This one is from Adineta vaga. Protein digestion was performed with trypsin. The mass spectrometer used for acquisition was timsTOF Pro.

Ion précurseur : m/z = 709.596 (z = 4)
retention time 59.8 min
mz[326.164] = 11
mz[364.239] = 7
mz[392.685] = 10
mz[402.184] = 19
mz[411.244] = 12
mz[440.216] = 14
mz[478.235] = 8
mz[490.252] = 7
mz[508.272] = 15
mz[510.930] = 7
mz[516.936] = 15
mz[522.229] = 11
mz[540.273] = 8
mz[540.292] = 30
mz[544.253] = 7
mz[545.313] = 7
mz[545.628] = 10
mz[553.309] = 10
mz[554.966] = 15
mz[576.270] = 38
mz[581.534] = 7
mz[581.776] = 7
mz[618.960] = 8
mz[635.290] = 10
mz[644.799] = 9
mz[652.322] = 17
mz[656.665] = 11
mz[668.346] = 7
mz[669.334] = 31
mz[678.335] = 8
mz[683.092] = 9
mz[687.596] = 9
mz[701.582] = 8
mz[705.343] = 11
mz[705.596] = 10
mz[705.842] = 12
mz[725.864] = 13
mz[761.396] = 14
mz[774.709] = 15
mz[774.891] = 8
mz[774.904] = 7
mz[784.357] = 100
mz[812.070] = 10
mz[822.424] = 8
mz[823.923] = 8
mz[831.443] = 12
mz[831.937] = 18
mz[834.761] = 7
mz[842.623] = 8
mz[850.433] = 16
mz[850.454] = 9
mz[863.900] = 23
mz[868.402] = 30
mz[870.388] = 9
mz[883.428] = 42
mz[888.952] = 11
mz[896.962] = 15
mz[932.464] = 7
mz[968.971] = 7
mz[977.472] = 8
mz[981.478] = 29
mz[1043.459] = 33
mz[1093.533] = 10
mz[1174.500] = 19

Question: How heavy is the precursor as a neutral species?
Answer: Multiplying (m/z − 1.00728) by 4 gives a neutral mass of 2834.355 Da.

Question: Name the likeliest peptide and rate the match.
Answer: C(+57.02)QIIHTDIKPENVLMC(+57.02)VDEEHVR
Conf.: 99%
Alternative assignments: none

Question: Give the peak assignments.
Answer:
| m/z | ion |
|---|---|
| 326.16 | y(5)-H2O++ |
| 392.69 | y(6)++ |
| 402.18 | b(3) |
| 411.24 | y(3) |
| 440.22 | internal-PENV |
| 516.94 | b(13)+++ |
| 522.23 | y(8)++ |
| 540.29 | y(4) |
| 576.27 | y(14)+++ |
| 618.96 | y(15)+++ |
| 635.29 | b(5)-NH3 |
| 652.32 | b(5) |
| 656.67 | y(16)+++ |
| 668.35 | b(11)++ |
| 669.33 | y(5) |
| 705.34 | p-NH3++++ |
| 705.60 | p-NH3++++ M+1 |
| 705.84 | p-NH3++++ M+2 |
| 774.89 | b(13)++ |
| 784.36 | y(6) |
| 812.07 | y(20)+++ |
| 822.42 | b(14)-H2O++ |
| 831.44 | b(14)++ |
| 863.90 | y(14)++ |
| 868.40 | b(7) |
| 883.43 | y(7) |
| 896.96 | b(15)++ |
| 981.48 | b(8) |
| 1043.46 | y(8) |
| 1174.50 | y(9) |

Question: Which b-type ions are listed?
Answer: b3, b5, b7, b8, b11, b13, b14 and b15.

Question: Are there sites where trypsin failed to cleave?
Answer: None were missed.

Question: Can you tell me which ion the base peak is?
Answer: The peak at m/z 784.357 belongs to y(6), i.e. the last 6 residues (DEEHVR), charge 1+.

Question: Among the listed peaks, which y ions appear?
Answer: y3, y4, y5, y6, y7, y8, y9, y14, y15, y16 and y20.